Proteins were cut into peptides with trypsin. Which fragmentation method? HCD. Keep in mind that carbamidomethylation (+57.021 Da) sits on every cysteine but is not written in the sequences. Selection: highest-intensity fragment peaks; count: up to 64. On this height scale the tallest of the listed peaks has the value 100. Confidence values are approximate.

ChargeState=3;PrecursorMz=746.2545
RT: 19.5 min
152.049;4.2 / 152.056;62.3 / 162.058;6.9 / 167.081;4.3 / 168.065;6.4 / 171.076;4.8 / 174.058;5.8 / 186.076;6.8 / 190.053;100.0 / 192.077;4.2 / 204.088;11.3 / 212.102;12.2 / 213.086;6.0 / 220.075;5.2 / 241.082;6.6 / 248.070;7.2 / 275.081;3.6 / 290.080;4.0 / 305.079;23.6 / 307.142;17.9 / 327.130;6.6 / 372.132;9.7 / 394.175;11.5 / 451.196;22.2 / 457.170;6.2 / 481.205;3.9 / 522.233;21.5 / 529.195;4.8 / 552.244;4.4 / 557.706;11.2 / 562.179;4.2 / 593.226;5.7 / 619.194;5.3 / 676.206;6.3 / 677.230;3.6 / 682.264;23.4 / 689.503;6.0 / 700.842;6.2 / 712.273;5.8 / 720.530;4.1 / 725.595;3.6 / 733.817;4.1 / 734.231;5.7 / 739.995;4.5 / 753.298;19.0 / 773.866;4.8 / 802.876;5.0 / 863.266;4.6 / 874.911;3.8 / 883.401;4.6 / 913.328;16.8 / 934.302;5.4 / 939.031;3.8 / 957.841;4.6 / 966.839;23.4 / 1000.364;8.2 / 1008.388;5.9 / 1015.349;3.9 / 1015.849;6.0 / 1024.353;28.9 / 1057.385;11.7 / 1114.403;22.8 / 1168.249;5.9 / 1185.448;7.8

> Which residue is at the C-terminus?
Lysine, written K.

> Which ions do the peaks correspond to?
162.058 [a1], 190.053 [b1], 212.102 [int(PN)], 213.086 [int(DP)], 220.075 [int(CS-CO)], 241.082 [b2-CH4SO], 248.070 [int(CS)], 275.081 [int(NC)], 290.080 [int(CE)], 305.079 [b2], 307.142 [y2], 327.130 [int(DPN)], 372.132 [int(PNC)], 394.175 [y3], 451.196 [y4], 457.170 [y8^2], 522.233 [y5], 529.195 [y10^2], 557.706 [y11^2], 593.226 [y12^2], 619.194 [int(PNCSC)], 676.206 [b5], 682.264 [y6], 753.298 [y7], 913.328 [y8], 957.841 [y18-H2O^2], 966.839 [y18^2], 1000.364 [y9], 1015.349 [y19-H2O^2], 1015.849 [y19-NH3^2], 1024.353 [y19^2], 1057.385 [y10], 1114.403 [y11], 1185.448 [y12]

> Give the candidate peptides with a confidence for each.
[+42.0106]-M[+15.9949]DPNCSCEAGGSCACAGSCK
Confidence: 0.99
Other candidates: none